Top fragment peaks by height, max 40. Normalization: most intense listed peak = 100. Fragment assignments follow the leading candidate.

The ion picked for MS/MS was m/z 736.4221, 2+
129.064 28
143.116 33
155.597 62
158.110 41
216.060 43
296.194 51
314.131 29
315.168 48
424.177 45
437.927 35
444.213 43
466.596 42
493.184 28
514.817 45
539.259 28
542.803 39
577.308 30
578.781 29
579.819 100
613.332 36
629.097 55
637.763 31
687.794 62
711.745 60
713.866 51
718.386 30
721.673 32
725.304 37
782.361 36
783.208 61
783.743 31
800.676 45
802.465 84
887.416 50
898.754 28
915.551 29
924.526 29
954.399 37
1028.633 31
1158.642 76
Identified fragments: y7 802.465, y8 915.551, y9 1028.633, y9 2+ 514.817, b3 315.168, b4 444.213
Call: (+43.01)-GTIEILSDVQLIK
Match confidence: 0.35
Precursor neutral mass: 1470.830 Da

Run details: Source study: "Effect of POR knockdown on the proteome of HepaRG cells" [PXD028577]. Organism(s): Homo sapiens. Sample conditions: strain: HepaRG; material: differentiated HepaRG cells. Digestion enzyme: trypsin. The instrument was 6550 iFunnel Q-TOF LC/MS.